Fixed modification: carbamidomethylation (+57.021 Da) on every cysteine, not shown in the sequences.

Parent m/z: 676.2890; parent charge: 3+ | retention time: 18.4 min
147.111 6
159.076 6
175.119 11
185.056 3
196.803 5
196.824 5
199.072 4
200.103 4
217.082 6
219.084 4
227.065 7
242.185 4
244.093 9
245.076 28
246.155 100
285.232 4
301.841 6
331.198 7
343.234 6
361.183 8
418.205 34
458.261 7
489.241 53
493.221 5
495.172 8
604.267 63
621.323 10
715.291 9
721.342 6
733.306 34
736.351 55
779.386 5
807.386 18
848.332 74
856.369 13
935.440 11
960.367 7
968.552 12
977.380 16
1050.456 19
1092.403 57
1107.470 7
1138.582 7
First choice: KITDYDAQDEDEDAGDAR
Assignment confidence: firm
Not ruled out: nothing close
Molecular formula: C81H123N23O38; Calculated mass: 2025.8399 Da; Share of listed intensity explained: 84%; Bond coverage: 16 of 17; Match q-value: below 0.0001; Source protein: RNA helicase (SMACR_04342, A0A8S9A3V3); Location: 192-209; Order taken from the database: K1-I2
Fragment matches:
175.119	y1
199.072	internal TD-H2O
200.103	internal AQ
217.082	internal TD
227.065	internal DE-H2O
242.185	b2
244.093	internal QD
245.076	internal DE
246.155	y2
343.234	b3
361.183	y3
418.205	y4
458.261	b4
489.241	y5
495.172	internal TDYD
604.267	y6
621.323	b5
715.291	y7-H2O
733.306	y7
736.351	b6
779.386	a7
807.386	b7
848.332	y8
935.440	b8
977.380	y9
1092.403	y10

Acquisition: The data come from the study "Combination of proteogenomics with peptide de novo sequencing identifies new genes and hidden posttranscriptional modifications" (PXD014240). Organism(s): Sordaria macrospora. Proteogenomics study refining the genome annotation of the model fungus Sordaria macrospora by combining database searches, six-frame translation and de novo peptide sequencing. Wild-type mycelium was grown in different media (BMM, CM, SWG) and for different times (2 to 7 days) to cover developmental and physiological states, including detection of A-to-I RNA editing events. Experimental condition: strain: R19027 (wild type); genotype: wild type; genome: PRJNA391581; material: mycelium; time: 7 days; medium: BMM liquid medium; method: trypsin digestion, pH 8. Peptides were produced with trypsin as the protease.